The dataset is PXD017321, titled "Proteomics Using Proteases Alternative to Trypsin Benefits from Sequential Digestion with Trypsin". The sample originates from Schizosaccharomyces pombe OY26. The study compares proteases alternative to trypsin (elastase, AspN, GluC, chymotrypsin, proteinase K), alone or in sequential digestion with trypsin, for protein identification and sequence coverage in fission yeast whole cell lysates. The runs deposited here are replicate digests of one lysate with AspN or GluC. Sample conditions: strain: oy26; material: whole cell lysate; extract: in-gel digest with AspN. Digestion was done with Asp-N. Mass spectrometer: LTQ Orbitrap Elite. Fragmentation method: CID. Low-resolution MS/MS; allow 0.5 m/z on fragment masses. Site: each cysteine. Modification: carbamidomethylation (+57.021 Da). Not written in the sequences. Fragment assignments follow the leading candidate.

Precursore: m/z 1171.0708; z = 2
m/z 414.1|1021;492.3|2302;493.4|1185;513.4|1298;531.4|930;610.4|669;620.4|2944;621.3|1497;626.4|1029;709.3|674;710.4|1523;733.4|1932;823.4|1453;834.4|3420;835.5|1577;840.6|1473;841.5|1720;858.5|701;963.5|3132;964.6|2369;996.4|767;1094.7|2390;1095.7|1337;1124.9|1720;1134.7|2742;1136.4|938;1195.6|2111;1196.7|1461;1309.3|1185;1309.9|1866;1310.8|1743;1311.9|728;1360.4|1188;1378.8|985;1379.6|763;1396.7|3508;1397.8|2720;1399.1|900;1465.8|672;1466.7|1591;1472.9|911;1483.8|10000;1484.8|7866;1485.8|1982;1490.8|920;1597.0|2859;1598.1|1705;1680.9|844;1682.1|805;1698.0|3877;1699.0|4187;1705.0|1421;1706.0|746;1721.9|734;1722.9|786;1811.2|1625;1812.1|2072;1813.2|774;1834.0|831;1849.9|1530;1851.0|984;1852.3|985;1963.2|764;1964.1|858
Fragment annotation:
| m/z | ion |
|---|---|
| 414.1 | b(4)-H2O+ |
| 492.3 | y(4)+ |
| 513.4 | b(5)-H2O+ |
| 531.4 | b(5)+ |
| 620.4 | y(5)+ |
| 621.3 | y(5)+ isotope |
| 626.4 | b(6)-H2O+ |
| 733.4 | y(6)+ |
| 834.4 | y(7)+ |
| 835.5 | y(7)+ isotope |
| 840.6 | b(8)-H2O+ or y(15)-H2O++ |
| 841.5 | b(8)-NH3+ |
| 858.5 | b(8)+ |
| 963.5 | y(8)+ |
| 964.6 | y(8)+ isotope |
| 1094.7 | y(9)+ |
| 1095.7 | y(9)+ isotope |
| 1195.6 | y(10)+ |
| 1196.7 | y(10)+ isotope |
| 1309.9 | y(11)+ |
| 1310.8 | y(11)+ isotope |
| 1378.8 | b(13)+ or y(12)-H2O+ |
| 1396.7 | y(12)+ |
| 1397.8 | y(12)+ isotope |
| 1465.8 | y(13)-H2O+ |
| 1466.7 | y(13)-NH3+ |
| 1483.8 | y(13)+ |
| 1484.8 | y(13)+ isotope |
| 1597.0 | y(14)+ |
| 1598.1 | y(14)+ isotope |
| 1680.9 | y(15)-NH3+ |
| 1682.1 | y(15)-NH3+ isotope |
| 1698.0 | y(15)+ |
| 1699.0 | y(15)+ isotope |
| 1721.9 | b(16)+ |
| 1722.9 | b(16)+ isotope |
| 1811.2 | y(16)+ |
| 1812.1 | y(16)+ isotope |
| 1849.9 | b(17)+ |
| 1851.0 | b(17)+ isotope |
| 1963.2 | b(18)+ |
| 1964.1 | b(18)+ isotope |
Sequence: DDNSVITLSSNTMETLQLFRG (near certain)
Formula: C98H161N27O37S | Theoretical neutral mass: 2340.1267 Da | Error: +0.1 ppm | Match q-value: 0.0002 | Protein match: Cell division cycle protein 48 (cdc48, Q9P3A7) | Protein's organism: Schizosaccharomyces pombe | Observed mass: 2340.127 Da